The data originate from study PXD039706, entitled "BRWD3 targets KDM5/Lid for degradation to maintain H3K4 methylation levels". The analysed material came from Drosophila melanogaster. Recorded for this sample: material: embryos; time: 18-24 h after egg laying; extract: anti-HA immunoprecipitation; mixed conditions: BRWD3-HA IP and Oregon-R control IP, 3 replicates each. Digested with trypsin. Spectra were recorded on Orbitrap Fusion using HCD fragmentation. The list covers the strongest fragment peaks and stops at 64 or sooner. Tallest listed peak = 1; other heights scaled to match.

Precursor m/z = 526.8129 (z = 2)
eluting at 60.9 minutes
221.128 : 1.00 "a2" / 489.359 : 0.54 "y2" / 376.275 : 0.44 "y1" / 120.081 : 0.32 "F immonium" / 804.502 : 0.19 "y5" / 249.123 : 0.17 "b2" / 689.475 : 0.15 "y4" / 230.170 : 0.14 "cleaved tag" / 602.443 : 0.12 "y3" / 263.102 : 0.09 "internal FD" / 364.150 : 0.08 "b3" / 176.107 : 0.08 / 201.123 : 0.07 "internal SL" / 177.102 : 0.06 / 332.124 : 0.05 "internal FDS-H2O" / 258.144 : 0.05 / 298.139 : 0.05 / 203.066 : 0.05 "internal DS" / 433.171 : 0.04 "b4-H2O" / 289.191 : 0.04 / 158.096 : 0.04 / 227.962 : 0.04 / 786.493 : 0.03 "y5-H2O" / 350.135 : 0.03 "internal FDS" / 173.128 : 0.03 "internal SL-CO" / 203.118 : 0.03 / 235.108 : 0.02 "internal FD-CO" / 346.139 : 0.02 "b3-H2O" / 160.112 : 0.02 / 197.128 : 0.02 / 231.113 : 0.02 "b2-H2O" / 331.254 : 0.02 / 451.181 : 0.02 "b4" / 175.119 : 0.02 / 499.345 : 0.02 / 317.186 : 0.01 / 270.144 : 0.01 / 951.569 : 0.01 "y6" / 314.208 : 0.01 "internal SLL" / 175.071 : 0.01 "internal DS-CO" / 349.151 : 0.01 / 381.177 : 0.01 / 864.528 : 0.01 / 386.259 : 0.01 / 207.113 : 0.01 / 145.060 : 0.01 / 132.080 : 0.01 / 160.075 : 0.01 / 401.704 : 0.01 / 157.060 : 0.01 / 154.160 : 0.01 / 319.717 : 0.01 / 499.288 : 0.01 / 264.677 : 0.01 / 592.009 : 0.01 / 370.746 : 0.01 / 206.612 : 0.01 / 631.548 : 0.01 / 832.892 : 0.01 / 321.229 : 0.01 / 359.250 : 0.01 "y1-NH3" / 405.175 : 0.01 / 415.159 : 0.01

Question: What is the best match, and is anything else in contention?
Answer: TFDSLLK(+229.16)
How sure: 99%
Competing matches: none in contention

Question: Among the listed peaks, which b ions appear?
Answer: b2, b3 and b4.

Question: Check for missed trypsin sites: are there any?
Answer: Count: 0.

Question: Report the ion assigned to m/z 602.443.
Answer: The peak at m/z 602.443 is assigned to y3, which represents the last 3 residues (LLK), charge 1+.

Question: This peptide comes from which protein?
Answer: 39 kDa FK506-binding nuclear protein (Fkbp39, P54397), residues 286 to 292 (other genes whose proteins hold it: 1).